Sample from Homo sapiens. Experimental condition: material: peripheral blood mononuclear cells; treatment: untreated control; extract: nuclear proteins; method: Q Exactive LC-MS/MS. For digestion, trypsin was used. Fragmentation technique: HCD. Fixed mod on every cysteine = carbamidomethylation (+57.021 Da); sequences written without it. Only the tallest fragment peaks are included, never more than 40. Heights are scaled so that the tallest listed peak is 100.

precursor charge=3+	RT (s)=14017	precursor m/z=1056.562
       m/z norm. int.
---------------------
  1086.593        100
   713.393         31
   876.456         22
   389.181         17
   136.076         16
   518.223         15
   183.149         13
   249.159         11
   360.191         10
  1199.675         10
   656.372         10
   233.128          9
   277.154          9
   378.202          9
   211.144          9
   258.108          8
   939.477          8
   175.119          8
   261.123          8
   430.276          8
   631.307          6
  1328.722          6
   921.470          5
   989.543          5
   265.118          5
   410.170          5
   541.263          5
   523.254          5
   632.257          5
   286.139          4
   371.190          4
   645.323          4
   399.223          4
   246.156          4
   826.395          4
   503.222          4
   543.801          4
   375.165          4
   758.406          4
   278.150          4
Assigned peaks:
175.119	y1
246.156	y2
430.276	y4
656.372	y6
713.393	y7
876.456	y8
989.543	y9
1086.593	y10
543.801	y10^2
1199.675	y11
1328.722	y12
277.154	b2
378.202	b3
541.263	b4
939.477	b8
360.191	b3-H2O
523.254	b4-H2O
921.470	b8-H2O
249.159	a2
183.149	internal LP-CO
211.144	internal LP
233.128	internal PY-CO
258.108	internal QE
261.123	internal PY
265.118	internal YT
286.139	internal GEV
371.190	internal QEL
375.165	internal NPY
389.181	internal PYQ
399.223	internal IGEV
503.222	internal NPYQ
518.223	internal PYQE
631.307	internal PYQEL
136.076	imm Y
First choice: IYTYIGEVLVSVNPYQELPLYGPEAIAR
Probability: 99%
Formula: C149H227N33O43 | Calculated mass: 3166.6591 Da | Intensity explained: 94% | Source protein: Unconventional myosin-Ig (MYO1G, B0I1T2) | Precursor neutral mass: 3166.664 Da | Order not fixed by the main ion series: I1-Y2, I5-V8, L9-Q16, P23-E24, A25-I26